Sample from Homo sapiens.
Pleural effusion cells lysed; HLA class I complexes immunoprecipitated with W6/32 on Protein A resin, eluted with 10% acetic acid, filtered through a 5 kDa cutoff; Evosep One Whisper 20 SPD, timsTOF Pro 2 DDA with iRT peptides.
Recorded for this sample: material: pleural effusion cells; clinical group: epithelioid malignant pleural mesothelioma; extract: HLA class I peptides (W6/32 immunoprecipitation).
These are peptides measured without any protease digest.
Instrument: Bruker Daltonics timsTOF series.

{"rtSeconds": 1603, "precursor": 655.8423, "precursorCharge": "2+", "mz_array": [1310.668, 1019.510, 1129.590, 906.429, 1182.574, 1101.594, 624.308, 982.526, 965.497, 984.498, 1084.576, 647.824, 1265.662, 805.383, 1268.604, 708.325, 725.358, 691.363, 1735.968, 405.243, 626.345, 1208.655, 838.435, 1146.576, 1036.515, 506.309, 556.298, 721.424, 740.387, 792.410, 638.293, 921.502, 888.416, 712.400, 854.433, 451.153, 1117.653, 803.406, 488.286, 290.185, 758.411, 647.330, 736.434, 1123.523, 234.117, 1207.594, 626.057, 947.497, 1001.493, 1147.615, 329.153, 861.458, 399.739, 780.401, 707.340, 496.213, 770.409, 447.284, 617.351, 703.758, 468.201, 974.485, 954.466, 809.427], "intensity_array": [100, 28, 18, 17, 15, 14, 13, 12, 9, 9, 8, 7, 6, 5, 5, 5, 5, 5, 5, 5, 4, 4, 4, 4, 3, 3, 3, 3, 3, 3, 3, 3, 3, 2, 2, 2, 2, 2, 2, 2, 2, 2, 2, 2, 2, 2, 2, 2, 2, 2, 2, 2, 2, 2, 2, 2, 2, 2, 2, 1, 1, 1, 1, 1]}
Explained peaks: 1310.668 is prec | 1019.510 is y8 | 1129.590 is b9 | 906.429 is y7 | 1182.574 is y9 | 1101.594 is a9 | 982.526 is b8 | 965.497 is b8-NH3 | 805.383 is y6 | 405.243 is b3 | 556.298 is b9-H2O 2+ | 721.424 is b6 | 888.416 is y7-H2O | 488.286 is b4-H2O | 647.330 is prec-NH3 2+ | 1001.493 is y8-H2O | 329.153 is y2 | 496.213 is internal SFNF | 617.351 is b5-NH3
Best hit: KYITKSFNFY
Match probability: 99%
Modified residues: none
Elemental formula: C65H91N13O16
Calculated mass: 1309.6707 Da
Matched intensity: 62%
Bond coverage: 7 of 9
Source protein: Poly(A)-specific ribonuclease PARN (PARN, O95453)